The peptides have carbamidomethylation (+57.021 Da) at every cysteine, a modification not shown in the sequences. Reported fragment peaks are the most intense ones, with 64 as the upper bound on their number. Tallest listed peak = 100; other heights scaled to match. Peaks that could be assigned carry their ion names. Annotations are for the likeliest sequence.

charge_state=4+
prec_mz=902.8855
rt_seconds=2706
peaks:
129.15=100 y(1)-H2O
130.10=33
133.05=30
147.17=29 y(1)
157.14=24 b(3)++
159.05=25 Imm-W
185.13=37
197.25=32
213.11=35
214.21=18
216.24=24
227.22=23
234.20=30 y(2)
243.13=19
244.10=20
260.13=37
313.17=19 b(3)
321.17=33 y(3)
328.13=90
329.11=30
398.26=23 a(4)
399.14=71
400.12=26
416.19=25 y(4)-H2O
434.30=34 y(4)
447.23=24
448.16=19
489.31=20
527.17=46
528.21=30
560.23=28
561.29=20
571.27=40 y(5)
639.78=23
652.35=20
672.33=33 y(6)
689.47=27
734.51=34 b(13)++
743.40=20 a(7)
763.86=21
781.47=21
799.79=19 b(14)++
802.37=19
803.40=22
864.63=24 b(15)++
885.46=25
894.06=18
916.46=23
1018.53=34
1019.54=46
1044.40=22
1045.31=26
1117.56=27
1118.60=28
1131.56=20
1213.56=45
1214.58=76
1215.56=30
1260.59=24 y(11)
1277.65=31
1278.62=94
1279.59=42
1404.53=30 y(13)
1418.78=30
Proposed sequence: KIALESEGRPEEQMESDN[+0.9840]CSGGDDDWTHLSSK
Reliability: 75%
Lower-ranked matches: KIALESEGRPEEQMESDNCSGGDDDWTHLSSK picked at isotope +1 (prob. 5%)
Precursor neutral mass: 3607.513 Da

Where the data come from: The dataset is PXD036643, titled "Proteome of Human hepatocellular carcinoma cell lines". Sampled organism(s): Homo sapiens. Recorded for this sample: run type: fraction series; strain: HCCLM3; material: cultured cells; health: hepatocellular carcinoma; medium: DMEM with 10% fetal bovine serum; extract: whole-cell lysate tryptic peptides, high-pH reversed-phase fractionated; fraction: 1. Proteins were digested with trypsin. Fragmentation was carried out by HCD, with Q Exactive HF as the instrument. The fragment scans are low resolution (about ±0.5 m/z).